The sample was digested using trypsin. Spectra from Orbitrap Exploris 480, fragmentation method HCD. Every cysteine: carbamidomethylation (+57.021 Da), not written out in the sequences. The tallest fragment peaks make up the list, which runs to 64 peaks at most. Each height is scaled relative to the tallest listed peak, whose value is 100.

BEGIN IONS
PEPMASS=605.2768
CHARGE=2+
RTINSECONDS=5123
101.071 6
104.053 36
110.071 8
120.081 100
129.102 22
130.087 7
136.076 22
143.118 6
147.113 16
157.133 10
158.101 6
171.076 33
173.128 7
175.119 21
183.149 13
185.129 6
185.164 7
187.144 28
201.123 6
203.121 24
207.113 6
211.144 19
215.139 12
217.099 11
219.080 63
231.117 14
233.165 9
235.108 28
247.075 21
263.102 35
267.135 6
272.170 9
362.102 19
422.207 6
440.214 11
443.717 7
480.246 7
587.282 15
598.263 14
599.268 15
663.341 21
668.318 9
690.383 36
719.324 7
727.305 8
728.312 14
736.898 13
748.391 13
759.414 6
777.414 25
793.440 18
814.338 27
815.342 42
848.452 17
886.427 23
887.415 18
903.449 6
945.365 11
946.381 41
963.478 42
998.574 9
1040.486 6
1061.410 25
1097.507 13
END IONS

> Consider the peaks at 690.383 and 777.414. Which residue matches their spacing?
The gap equals 87.031 and corresponds to serine (S), which has a residue mass of 87.032.

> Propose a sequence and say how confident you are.
DMDASPLGFEK (near certain, 99%)

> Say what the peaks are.
147.113 (y1); 480.246 (y4); 690.383 (y6); 777.414 (y7); 848.452 (y8); 963.478 (y9); 247.075 (b2); 362.102 (b3); 129.102 (y1-H2O); 130.087 (y1-NH3); 219.080 (a2); 104.053 (imm. M); 120.081 (imm. F)

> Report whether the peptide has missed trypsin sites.
None were missed.